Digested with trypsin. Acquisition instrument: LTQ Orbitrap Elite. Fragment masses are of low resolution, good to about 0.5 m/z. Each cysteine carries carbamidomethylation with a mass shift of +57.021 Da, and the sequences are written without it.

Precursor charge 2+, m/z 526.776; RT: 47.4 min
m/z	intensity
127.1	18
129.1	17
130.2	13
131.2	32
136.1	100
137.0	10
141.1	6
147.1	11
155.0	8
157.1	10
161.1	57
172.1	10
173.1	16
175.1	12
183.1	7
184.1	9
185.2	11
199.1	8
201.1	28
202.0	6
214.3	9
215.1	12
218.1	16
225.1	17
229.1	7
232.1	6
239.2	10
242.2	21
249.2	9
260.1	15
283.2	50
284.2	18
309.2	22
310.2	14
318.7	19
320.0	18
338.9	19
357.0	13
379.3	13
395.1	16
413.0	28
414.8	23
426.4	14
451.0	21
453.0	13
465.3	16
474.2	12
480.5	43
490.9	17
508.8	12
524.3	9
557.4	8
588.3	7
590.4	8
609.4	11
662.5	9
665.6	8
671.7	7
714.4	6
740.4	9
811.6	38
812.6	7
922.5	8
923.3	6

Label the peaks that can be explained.
147.1  y1 +K
480.5  y4 +GYL
609.4  y5 +E
740.4  y6 +M
811.6  y7 +A
242.2  b2 +IQ
129.1  y1-H2O
922.5  y8-NH3
225.1  b2-NH3
426.4  b4-H2O
214.3  a2
136.1  imm. Y
812.6  y7 iso1

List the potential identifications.
IQAMEGYLK
Match confidence: confident, 99%
Other candidates: none

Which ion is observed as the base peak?
That peak, m/z 136.1, is imm. Y: the immonium ion of tyrosine.

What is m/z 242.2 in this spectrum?
m/z 242.2 is assigned as b2, that is, the first 2 residues (IQ), charge 1+.

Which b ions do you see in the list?
b2.